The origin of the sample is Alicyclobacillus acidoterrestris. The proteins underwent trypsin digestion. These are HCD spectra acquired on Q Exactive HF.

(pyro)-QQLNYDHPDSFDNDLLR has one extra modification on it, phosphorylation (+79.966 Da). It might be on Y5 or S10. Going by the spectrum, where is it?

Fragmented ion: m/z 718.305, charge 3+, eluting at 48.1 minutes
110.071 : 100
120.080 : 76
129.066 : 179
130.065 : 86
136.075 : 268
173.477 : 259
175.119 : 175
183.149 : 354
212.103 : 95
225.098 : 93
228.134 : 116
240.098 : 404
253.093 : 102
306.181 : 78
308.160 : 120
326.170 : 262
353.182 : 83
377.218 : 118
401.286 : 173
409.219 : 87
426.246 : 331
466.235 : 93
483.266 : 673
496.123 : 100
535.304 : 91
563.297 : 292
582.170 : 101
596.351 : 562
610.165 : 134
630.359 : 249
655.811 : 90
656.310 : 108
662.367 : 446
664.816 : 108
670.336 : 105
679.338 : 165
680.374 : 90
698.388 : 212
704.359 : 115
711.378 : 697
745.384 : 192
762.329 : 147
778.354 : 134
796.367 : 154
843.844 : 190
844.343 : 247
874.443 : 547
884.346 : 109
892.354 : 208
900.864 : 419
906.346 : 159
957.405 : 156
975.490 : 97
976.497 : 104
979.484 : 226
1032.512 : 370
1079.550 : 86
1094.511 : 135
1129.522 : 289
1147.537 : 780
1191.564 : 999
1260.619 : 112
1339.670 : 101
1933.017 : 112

Y5 carries the modification: (pyro)-QQLNY(ph)DHPDSFDNDLLR. A fit to y8 at 979.484, y9 at 1094.511 and y10 at 1191.564 is obtained with Y5 and not with S10.

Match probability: 99%
Peaks accounted for: imm. H 110.071 | imm. F 120.080 | imm. Y 136.075 | y1 175.119 | a2 212.103 | b2 240.098 | b3 353.182 | y3 401.286 | internal Y(ph)DH 496.123 | internal NY(ph)DH 610.165 | y5 630.359 | y11-18(2+) 655.811 | y11-18(2+)+i 656.310 | y11(2+) 664.816 | y6 745.384 | y13(2+) 843.844 | y13(2+)+i 844.343 | y7-18 874.443 | y14-17(2+) 892.354 | y14(2+) 900.864 | y15(2+) 957.405 | y8 979.484 | y9 1094.511 | y10 1191.564